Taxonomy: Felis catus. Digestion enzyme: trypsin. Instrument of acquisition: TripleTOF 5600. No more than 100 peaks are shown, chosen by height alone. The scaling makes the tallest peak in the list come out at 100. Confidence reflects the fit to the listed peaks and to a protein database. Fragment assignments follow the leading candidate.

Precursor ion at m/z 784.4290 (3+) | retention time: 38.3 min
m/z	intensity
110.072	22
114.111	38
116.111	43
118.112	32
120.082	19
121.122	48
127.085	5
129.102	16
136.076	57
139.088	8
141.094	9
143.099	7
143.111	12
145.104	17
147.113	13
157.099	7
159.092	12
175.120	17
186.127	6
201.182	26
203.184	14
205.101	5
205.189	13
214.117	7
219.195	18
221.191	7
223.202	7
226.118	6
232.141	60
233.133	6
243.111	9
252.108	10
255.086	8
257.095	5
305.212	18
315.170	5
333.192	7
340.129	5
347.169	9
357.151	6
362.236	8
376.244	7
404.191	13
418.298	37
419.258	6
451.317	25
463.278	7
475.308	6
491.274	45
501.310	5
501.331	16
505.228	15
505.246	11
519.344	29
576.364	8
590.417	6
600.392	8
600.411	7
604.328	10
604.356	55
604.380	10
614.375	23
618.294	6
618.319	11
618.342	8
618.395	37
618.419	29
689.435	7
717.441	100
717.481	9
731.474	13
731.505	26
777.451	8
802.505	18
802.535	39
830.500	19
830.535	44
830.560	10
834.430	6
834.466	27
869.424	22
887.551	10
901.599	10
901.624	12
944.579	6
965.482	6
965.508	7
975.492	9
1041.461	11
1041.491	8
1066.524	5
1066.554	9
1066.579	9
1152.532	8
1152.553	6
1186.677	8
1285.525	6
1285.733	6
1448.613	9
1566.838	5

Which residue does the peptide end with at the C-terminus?
Lysine, K.

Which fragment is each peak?
mz,ion
451.317,y1
614.375,y2
777.451,y3
834.466,y4
965.508,y5
1066.554,y6
362.236,b1
491.274,b2
604.356,b3
717.441,b4
830.535,b5
887.551,b6
944.579,b7
1186.677,b9
1285.733,b10
463.278,a2
576.364,a3
802.535,a5
243.111,internal GGQ
357.151,internal GGQN
136.076,imm Y
305.212,whole tag
114.111,tag reporter
116.111,tag reporter
118.112,tag reporter
121.122,tag reporter

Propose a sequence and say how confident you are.
[iTRAQ8plex]-GEILIGGQNVTMGYYK[iTRAQ8plex] - firm, 99%

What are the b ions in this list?
b1, b2, b3, b4, b5, b6, b7, b9 and b10.

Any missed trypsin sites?
No.

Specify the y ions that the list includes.
y1, y2, y3, y4, y5 and y6.

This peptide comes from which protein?
long-chain-fatty-acid--CoA ligase (ACSL3, A0ABI7ZPK7), residues 550 to 565.